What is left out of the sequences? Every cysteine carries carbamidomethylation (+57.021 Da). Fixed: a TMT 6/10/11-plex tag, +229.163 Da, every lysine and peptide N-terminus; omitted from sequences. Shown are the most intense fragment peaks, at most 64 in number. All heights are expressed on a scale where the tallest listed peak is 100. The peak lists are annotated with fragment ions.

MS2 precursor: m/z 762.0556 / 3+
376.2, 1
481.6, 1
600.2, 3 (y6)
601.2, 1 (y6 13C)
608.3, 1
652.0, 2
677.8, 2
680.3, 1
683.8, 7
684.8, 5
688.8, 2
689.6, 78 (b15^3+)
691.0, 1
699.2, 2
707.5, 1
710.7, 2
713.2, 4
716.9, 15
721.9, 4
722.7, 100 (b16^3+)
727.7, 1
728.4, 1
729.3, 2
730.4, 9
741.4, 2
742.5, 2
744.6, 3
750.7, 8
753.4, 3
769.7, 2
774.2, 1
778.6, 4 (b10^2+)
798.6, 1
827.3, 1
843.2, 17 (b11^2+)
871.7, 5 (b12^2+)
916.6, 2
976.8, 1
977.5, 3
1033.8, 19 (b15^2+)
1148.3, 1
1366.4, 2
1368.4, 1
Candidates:
1. AADKDTCFSTEGPNLVT	highly likely, 90%
Formula: C92[13C]8H160N22[15N]2O34S
Theoretical neutral mass: 2283.1459 Da
Precursor error: -0.4 ppm
Intensity explained: 70%
Backbone bonds with an ion: 5 of 16

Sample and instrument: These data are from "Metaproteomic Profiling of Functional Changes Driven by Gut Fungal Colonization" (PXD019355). Sample organism: Mus musculus. Gnotobiotic mice were colonized with a bacterial consortium, a fungal consortium, both, or kept germ-free to study how gut fungi change the host proteome. Jejunal tissue was analysed with TMT 6-plex labelling, with several samples mixed in each run. Recorded for this sample: material: jejunal tissue. Enzyme used for proteolysis: trypsin. Instrument used: Orbitrap Fusion Lumos. Fragmentation used: CID. Fragments were measured at unit resolution, so match them within 0.5 m/z.